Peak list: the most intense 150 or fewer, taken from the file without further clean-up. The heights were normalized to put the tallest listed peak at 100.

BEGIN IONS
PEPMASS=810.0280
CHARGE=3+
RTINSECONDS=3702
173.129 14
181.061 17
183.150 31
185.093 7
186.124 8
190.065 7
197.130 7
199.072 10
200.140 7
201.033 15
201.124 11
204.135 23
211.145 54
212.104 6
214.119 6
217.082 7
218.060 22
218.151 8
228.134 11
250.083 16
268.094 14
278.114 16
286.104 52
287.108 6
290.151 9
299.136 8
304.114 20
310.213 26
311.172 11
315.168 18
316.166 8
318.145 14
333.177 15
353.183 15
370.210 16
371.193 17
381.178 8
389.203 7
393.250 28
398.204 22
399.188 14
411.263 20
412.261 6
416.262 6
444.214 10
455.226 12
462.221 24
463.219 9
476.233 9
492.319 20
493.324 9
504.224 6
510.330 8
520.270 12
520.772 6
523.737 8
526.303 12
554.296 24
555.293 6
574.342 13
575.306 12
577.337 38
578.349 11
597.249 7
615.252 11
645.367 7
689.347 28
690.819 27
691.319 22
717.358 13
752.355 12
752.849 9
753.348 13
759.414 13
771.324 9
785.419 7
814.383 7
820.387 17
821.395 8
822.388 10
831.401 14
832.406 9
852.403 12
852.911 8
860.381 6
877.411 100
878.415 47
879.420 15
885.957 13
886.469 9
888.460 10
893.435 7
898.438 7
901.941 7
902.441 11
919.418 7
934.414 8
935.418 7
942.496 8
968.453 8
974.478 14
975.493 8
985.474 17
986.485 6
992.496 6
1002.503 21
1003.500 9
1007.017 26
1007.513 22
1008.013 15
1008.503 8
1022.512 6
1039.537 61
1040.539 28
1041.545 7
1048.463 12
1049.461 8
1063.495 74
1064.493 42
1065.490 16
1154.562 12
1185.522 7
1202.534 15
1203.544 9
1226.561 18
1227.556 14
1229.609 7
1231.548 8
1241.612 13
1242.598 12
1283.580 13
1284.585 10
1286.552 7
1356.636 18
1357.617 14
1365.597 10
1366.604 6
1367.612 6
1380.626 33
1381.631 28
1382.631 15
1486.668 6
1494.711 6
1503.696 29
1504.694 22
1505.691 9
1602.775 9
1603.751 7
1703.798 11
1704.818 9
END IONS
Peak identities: 204.135 y2 +GK, 333.177 y3 +E, 462.221 y4 +E, 575.306 y5 +I, 689.347 y6 +N, 820.387 y7 +M, 877.411 y8 +G, 1063.495 y9 +W, 1226.561 y10 +Y, 1283.580 y11 +G, 1380.626 y12 +P, 690.819 y12++, 985.474 y18++, 218.060 b2 +GC[Carbamidomethyl], 615.252 b7, 934.414 b10 +GVY, 1048.463 b11 +N, 1202.534 b13 +PG, 1365.597 b14 +Y, 186.124 y2-H2O, 315.168 y3-H2O, 444.214 y4-H2O, 860.381 y8-NH3, 523.737 y9-NH3++, 597.249 b7-H2O, 753.348 b9-H2O, 1185.522 b13-NH3, 190.065 a2, 214.119 internal GGV, 299.136 internal PSGG, 318.145 internal PGY, 398.204 internal PSGGV, 455.226 internal PSGGVG, 504.224 internal PGYW, 691.319 y12++ iso1, 821.395 y7 iso1, 878.415 y8 iso1, 879.420 y8 iso2, 935.418 b10 iso1, 1049.461 b11 iso1, 1064.493 y9 iso1, 1065.490 y9 iso2, 1203.544 b13 iso1, 1227.556 y10 iso1, 1284.585 y11 iso1, 1366.604 b14 iso1, 1367.612 b14 iso2, 1381.631 y12 iso1, 1382.631 y12 iso2
What it could be:
1. GC[Carbamidomethyl]PSGGVGVYNPGYWGMNIEEGK (prob. 99%)
Elemental formula: C106H154N28O34S2
Mass error: -0.1 ppm
Intensity explained: 40%
Backbone bonds with an ion: 15 of 22
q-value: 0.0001
Precursor neutral mass: 2427.062 Da
Order taken from the database: G1-C2, P3-G5, G6-V7, G8-Y10, G22-K23
Likely co-fragmented peptide: ESSIPLVTVFDSDPNNHPYVAK (3+), giving 217.082 b2, 218.151 y2, 304.114 b3, 577.337 y5, 1039.537 y9, 1154.562 y10, 1503.696 y13

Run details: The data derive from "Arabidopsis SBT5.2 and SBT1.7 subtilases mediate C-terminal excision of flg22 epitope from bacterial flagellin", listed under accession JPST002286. Sample details: organism: Arabidopsis thaliana; strain: Columbia; material: submerged culture medium; genotype: wild type; medium: B5 liquid medium with 1% sucrose; extract: Lys-C/trypsin digest. Digestion enzyme: trypsin. MS/MS on Q Exactive, fragmentation by HCD.